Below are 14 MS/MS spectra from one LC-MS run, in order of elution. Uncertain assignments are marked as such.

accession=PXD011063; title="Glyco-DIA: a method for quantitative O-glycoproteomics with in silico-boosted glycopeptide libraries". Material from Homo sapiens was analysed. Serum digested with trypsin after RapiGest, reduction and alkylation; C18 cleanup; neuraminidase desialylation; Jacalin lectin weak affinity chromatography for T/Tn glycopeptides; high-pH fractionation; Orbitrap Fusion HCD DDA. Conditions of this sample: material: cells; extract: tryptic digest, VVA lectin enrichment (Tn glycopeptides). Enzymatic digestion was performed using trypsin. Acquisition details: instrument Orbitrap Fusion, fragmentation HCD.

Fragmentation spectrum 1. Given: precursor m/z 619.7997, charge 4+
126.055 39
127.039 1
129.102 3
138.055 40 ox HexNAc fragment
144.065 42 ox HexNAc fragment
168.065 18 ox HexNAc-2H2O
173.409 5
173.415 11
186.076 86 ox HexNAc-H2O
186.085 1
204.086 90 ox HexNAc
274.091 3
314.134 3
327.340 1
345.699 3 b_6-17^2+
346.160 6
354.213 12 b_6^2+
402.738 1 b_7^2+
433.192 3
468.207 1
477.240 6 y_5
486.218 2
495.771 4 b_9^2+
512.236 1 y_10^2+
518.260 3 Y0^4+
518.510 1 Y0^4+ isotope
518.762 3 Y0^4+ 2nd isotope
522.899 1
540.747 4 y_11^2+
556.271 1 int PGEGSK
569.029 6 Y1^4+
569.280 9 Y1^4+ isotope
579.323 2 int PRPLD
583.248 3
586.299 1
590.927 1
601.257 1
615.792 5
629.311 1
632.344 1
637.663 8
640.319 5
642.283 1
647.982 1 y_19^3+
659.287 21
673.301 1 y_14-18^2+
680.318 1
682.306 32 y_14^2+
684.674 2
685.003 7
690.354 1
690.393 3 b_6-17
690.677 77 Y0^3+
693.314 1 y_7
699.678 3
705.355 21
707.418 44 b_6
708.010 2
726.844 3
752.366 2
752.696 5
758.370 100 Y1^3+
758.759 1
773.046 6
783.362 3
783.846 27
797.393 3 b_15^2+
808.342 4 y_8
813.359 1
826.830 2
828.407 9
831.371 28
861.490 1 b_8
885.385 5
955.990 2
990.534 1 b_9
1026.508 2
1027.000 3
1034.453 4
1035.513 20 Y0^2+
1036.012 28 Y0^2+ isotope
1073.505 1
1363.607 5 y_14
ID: KPRPLDPGEGSKDTDSSAGR plus O-linked sugar of composition HexNAc2 (+406.159 Da), site not determined (confidence 90%)

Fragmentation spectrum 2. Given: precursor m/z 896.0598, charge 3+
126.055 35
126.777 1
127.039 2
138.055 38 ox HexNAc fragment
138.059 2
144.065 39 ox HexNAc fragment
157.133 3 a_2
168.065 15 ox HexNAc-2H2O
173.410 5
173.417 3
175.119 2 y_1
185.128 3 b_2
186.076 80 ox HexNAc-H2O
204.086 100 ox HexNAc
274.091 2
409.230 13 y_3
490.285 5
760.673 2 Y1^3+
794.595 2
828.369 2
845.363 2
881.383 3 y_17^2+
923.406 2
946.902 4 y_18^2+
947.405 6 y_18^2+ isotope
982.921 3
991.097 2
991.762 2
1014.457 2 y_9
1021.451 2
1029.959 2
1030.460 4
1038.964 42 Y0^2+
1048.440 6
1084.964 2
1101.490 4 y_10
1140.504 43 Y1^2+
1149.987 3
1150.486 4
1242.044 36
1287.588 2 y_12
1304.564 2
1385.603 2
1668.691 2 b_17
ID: LAMGSDSQSVSSSSTQDPHR + O-linked sugar of composition HexNAc3 (+609.238 Da) (site open) (confidence 90%)

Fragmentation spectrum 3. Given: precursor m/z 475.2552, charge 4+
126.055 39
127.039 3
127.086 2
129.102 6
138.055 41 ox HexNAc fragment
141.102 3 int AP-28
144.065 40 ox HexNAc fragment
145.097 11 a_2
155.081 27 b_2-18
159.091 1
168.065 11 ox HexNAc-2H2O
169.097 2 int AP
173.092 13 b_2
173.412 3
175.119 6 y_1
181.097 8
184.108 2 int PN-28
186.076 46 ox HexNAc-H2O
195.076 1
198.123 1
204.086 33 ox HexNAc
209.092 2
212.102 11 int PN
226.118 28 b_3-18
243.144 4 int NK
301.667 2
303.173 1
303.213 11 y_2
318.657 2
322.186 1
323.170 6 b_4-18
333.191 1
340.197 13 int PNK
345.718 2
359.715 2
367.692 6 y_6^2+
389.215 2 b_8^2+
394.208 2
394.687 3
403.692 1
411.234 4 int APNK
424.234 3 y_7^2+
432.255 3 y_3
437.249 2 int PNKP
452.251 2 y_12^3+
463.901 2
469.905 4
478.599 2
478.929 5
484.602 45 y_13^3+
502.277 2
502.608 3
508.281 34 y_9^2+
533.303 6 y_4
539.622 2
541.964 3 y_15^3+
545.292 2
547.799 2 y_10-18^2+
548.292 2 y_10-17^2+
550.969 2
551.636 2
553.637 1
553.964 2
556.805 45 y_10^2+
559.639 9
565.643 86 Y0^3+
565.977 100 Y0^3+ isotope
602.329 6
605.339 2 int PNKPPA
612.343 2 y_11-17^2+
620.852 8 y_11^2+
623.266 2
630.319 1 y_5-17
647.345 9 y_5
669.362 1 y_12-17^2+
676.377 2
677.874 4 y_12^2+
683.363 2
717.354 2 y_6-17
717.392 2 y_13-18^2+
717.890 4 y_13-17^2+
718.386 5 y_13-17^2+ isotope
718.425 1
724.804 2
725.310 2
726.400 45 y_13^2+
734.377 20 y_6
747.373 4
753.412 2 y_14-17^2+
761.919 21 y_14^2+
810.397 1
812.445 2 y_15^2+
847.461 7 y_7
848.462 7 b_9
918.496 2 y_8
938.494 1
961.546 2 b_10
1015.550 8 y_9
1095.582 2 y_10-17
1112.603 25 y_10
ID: ATAPNKPPALSNTEKR with O-linked sugar of composition HexNAc1 (+203.079 Da) (unlocalised) (confidence 90%)

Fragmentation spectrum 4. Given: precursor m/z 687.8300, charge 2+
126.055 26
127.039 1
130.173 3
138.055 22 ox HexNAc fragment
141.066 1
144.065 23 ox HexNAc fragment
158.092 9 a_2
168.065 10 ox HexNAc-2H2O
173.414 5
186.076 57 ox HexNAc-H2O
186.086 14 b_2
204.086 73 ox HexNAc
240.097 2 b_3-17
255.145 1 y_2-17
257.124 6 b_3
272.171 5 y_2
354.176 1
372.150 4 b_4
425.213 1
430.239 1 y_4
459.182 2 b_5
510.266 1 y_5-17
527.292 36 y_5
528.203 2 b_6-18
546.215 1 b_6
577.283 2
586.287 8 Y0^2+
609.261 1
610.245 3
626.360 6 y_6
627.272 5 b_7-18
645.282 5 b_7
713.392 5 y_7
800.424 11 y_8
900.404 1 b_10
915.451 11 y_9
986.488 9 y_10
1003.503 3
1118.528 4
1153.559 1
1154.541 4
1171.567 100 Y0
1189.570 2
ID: NAADSSVPSAPR + O-linked sugar of composition HexNAc1 (+203.079 Da) (site open) (confidence 90%)

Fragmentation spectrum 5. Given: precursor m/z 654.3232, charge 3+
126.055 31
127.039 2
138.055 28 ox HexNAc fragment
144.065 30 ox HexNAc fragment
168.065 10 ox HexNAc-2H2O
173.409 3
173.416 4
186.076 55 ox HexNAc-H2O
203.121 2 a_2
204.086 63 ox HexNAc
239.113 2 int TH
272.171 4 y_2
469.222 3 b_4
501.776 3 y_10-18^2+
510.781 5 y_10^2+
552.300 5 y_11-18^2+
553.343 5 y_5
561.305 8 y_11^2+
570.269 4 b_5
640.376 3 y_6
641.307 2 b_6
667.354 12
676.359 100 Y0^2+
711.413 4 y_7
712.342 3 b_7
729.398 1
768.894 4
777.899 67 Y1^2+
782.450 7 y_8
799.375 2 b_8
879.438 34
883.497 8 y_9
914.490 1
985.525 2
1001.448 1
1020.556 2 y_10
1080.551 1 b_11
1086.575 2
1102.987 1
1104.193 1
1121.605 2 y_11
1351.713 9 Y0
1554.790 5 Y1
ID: MVTHTAASPALPR plus O-linked sugar of composition HexNAc3 (+609.238 Da), site not determined (confidence 90%)

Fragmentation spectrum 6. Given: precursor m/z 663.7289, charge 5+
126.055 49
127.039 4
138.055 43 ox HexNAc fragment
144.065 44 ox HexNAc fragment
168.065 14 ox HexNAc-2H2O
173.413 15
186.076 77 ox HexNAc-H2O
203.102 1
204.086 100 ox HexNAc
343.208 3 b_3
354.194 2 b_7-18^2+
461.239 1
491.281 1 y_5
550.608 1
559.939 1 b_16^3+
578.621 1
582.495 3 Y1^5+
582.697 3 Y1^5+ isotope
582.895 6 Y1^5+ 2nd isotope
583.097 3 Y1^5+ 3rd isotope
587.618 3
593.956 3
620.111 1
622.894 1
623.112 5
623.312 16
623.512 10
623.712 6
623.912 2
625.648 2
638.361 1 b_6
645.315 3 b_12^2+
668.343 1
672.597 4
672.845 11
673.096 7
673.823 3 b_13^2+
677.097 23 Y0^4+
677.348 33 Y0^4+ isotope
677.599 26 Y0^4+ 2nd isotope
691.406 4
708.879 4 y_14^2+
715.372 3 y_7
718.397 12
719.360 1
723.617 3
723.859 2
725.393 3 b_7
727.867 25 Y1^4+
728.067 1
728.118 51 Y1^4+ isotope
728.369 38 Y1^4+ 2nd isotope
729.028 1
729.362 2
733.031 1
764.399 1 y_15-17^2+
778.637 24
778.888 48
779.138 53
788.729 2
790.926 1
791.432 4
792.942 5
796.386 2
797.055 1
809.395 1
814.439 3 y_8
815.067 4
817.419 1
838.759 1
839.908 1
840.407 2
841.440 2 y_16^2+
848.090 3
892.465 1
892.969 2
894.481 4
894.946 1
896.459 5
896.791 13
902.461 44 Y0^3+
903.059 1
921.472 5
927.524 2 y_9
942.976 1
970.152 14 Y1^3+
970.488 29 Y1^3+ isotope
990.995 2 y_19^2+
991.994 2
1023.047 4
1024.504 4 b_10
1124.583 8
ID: SRVPPTSPSDHQGPPHTLVSHSGTVK plus O-linked sugar of composition HexNAc3 (+609.238 Da), site not determined (confidence 90%)

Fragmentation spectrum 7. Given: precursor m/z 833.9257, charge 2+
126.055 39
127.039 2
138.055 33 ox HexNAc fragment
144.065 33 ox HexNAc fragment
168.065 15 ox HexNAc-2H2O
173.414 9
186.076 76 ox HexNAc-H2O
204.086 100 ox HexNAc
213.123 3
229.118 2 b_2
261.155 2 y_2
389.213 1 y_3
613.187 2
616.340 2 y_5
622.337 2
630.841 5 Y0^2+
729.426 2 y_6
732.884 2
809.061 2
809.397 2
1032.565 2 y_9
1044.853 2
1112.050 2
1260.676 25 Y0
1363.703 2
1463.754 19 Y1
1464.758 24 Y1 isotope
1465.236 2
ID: VETTTLNIQNK, carrying O-linked sugar of composition HexNAc2 (+406.159 Da) at an undetermined site (confidence 90%)

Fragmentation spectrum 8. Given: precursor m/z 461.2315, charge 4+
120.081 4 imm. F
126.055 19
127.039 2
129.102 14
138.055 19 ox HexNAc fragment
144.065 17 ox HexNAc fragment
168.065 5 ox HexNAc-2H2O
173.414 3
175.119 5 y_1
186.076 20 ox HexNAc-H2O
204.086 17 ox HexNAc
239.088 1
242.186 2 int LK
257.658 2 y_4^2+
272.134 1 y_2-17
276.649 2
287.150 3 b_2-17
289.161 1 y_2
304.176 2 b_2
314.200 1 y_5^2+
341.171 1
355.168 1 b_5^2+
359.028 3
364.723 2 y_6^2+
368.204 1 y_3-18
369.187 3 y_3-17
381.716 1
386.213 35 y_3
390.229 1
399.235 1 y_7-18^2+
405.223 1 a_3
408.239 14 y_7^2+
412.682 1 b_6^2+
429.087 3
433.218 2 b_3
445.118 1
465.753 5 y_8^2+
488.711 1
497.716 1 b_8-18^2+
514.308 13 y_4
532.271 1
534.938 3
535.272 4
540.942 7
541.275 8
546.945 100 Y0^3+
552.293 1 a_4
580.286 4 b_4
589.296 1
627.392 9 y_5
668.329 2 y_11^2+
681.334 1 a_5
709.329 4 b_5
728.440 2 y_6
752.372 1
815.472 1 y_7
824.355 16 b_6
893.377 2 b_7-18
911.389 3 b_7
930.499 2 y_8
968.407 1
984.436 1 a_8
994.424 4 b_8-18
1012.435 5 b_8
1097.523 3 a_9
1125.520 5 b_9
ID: FREFEDSTLKPNR, carrying O-linked sugar of composition HexNAc1 (+203.079 Da) at an undetermined site (confidence 90%)

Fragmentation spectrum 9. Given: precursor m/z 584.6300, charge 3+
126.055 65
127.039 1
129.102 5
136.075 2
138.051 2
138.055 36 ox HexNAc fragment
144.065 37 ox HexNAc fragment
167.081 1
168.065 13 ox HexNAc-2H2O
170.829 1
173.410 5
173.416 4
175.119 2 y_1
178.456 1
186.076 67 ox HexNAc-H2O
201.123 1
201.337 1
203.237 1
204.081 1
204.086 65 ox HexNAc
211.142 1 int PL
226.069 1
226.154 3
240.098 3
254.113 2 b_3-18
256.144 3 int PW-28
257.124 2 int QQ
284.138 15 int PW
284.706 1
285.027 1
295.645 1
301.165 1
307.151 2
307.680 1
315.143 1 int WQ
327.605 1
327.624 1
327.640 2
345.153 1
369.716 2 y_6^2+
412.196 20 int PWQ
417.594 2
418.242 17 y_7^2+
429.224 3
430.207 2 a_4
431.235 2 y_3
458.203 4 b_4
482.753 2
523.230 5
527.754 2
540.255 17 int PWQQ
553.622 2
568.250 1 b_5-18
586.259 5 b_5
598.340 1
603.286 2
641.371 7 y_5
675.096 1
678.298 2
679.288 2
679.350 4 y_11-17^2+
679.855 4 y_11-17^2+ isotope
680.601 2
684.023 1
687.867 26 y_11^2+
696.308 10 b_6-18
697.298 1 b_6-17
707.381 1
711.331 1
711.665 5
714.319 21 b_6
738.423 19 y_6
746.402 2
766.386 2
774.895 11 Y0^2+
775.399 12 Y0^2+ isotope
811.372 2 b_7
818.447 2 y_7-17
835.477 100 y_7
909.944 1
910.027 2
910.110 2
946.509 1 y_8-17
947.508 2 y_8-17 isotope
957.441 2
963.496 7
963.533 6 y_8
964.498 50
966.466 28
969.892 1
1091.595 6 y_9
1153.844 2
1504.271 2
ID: SSPWQQPPPLQQR with O-linked sugar of composition HexNAc1 (+203.079 Da); the site is not settled (confidence 90%)

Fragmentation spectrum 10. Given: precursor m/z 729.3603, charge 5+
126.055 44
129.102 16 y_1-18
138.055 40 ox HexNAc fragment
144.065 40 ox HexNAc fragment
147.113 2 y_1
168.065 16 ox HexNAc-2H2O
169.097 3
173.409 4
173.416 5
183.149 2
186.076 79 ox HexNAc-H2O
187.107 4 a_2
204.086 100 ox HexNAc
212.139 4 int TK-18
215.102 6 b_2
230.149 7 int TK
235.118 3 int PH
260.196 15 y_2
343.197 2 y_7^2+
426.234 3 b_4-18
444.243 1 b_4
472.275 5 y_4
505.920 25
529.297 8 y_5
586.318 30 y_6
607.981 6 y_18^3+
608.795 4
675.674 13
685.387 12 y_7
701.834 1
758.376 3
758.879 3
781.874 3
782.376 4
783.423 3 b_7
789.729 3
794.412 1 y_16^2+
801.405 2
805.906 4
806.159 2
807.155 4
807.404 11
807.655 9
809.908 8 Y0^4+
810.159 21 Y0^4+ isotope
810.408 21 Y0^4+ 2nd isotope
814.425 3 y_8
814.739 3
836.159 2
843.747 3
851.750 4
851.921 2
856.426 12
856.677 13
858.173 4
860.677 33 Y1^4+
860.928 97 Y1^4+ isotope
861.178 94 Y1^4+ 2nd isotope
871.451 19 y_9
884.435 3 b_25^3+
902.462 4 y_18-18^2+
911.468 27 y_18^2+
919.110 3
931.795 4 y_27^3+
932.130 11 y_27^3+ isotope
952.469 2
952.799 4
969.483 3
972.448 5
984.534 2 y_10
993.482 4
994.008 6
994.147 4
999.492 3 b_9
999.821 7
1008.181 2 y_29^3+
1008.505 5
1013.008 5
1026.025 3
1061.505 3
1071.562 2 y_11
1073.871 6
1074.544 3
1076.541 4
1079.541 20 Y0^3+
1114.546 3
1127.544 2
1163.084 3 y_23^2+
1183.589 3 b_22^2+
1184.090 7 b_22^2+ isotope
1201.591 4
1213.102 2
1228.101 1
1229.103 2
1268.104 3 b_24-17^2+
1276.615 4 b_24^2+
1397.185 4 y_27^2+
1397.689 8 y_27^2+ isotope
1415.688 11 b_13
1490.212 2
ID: VDTKPLEESSTLDPHTKEGTSLGEVGGPDLK and O-linked sugar of composition HexNAc2 (+406.159 Da), position not fixed by the fragments (confidence 90%)

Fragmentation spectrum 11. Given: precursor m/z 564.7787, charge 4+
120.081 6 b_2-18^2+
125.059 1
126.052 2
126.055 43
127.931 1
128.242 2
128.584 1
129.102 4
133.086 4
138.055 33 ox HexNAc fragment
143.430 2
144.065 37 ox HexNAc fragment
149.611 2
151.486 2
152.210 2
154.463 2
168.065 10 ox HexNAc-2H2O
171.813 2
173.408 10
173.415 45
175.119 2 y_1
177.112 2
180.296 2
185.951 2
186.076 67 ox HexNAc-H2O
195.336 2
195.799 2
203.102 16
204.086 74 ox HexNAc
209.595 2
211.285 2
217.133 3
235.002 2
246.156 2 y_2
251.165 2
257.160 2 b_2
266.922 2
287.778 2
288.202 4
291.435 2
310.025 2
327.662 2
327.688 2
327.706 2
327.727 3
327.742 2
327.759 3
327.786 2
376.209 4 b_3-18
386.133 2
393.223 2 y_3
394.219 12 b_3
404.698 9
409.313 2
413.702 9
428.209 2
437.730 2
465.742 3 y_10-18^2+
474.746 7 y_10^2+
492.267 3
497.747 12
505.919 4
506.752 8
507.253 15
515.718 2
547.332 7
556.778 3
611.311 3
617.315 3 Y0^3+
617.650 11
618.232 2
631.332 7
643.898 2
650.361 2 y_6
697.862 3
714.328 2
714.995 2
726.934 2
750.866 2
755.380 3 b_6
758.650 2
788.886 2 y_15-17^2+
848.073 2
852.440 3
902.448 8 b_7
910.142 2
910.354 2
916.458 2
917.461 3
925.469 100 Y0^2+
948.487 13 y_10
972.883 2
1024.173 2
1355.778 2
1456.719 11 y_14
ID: KQHPYTFPGGSGTVFAR and O-linked sugar of composition HexNAc2 (+406.159 Da), position not fixed by the fragments (confidence 90%)

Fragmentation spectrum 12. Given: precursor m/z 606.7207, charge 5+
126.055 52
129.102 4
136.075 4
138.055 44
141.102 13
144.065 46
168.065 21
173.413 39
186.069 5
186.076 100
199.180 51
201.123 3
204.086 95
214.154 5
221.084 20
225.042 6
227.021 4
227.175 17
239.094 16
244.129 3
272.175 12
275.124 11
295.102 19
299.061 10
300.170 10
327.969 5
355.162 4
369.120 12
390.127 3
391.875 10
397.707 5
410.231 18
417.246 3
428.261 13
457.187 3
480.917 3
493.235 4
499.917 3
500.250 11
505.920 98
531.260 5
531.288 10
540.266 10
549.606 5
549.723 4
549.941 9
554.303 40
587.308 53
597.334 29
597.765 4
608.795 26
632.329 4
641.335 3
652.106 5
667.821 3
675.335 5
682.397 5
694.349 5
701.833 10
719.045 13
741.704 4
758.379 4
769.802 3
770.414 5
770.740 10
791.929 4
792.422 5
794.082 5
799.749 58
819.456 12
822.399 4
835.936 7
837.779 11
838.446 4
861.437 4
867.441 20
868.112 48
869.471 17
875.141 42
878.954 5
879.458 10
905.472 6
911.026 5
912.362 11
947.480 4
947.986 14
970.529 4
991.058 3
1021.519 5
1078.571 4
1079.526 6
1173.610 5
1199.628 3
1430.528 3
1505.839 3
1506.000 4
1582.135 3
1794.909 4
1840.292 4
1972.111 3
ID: unassigned

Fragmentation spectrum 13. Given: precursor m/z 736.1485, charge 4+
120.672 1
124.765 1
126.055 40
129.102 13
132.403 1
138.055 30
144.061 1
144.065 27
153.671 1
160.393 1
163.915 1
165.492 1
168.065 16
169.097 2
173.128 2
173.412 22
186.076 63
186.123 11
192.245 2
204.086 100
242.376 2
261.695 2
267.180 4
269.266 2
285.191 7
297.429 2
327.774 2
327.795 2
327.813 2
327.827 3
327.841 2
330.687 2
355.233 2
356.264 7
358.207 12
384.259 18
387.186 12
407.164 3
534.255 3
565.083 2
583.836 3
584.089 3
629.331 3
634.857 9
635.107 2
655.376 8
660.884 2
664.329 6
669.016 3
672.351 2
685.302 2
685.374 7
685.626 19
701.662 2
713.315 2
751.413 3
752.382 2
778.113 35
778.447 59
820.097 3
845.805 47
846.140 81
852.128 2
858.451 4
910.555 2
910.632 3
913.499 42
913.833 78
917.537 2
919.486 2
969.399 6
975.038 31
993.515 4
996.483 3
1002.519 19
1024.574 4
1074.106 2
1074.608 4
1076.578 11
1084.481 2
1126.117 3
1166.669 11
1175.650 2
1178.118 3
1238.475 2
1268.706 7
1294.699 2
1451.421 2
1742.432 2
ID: none found

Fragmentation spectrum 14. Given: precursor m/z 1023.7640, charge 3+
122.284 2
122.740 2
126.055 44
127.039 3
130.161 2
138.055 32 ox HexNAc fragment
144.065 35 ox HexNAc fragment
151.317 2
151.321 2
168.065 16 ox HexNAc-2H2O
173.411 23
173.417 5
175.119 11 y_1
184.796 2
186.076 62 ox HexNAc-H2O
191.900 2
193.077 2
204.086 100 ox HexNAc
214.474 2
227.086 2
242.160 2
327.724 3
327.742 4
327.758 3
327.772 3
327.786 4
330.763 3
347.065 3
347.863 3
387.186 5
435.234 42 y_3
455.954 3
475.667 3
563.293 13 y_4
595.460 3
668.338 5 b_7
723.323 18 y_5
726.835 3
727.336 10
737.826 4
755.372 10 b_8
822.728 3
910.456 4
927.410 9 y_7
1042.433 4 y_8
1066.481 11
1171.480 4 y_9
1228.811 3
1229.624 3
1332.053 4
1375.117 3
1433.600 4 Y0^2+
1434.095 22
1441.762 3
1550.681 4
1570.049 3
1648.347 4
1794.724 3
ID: FGPPPTASPGYSDEYEEDGFC(cam)QPYR with O-linked sugar of composition HexNAc1 (+203.079 Da); the site is not settled (confidence 90%)